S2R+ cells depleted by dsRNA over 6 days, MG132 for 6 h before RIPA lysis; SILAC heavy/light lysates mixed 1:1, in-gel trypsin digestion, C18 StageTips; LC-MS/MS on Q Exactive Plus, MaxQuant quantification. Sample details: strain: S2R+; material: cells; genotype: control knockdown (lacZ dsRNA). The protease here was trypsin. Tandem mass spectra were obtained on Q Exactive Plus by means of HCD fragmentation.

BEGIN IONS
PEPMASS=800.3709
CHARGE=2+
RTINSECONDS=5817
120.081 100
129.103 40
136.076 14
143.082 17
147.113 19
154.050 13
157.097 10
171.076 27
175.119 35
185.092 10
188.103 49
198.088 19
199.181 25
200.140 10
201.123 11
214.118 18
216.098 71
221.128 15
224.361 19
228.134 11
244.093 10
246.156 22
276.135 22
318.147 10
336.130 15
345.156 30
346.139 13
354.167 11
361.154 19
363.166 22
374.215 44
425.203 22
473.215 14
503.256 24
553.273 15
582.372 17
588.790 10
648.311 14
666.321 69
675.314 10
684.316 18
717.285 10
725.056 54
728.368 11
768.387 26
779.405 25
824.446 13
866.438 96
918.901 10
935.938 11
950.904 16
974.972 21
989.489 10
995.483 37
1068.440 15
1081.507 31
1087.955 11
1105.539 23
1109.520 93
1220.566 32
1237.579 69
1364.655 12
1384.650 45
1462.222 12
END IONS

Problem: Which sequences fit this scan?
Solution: NTFQNESLYEGAAR, high

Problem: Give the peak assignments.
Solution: imm F at 120.08, imm Y at 136.08, AA internal at 143.08, y1 at 175.12, a2 at 188.10, b2-H2O at 198.09, SL internal at 201.12, b2 at 216.10, NE internal at 244.09, y2 at 246.16, FQ internal at 276.14, b3-H2O at 345.16, b3-NH3 at 346.14, b3 at 363.17, y4 at 374.22, b4-H2O at 473.22, y5 at 503.26, y6-H2O at 648.31, y6 at 666.32, y12-NH3²⁺ at 684.32, b6-NH3 at 717.29, y7 at 779.41, y8 at 866.44, y9 at 995.48, y10 at 1109.52, y11-NH3 at 1220.57, y11 at 1237.58, y12 at 1384.65

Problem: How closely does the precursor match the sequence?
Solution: m/z (calc) = 800.3735; error = -3.3 ppm.

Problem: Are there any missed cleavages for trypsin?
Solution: None.

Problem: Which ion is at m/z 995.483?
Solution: The peak at m/z 995.483 comes from y9, that is, the last 9 residues (ESLYEGAAR), charge 1+.